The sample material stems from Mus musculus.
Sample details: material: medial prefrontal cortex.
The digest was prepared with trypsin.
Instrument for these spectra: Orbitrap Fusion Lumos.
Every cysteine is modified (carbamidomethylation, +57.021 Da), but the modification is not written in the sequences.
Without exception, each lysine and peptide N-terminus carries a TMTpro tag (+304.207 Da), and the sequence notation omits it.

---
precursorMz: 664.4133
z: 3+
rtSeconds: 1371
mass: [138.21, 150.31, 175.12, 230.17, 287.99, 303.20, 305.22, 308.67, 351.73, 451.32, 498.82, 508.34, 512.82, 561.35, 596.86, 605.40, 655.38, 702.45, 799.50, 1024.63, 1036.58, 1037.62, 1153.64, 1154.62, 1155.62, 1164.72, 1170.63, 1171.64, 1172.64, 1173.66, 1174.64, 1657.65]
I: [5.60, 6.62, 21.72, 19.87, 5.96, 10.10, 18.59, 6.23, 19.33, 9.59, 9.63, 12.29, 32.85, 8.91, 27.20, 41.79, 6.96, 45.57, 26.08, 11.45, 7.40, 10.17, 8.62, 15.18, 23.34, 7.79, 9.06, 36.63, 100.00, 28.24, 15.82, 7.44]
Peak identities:
- 451.32: y1 +K
- 508.34: y2 +G
- 605.40: y3 +P
- 303.20: y3++
- 702.45: y4 +P
- 351.73: y4++
- 799.50: y5 +P
- 1024.63: b4
- 512.82: b4++
- 561.35: b5++ +P
- 596.86: b6++ +A
- 305.22: cleaved tag
Top candidate: TKGEPAPPPGK
Probability: 99%
Modified residues: only the fixed ones
Elemental formula: C72[13C]21H154N16[15N]6O24
Calculated monoisotopic mass: 1990.2033 Da
Bond coverage: 7 of 10
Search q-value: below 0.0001
Protein: Zinc finger CCCH domain-containing protein 18 (Zc3h18, Q0P678)
Residues: 617-627
Taxon: Mus musculus
Order not shown by the fragments: T1-E4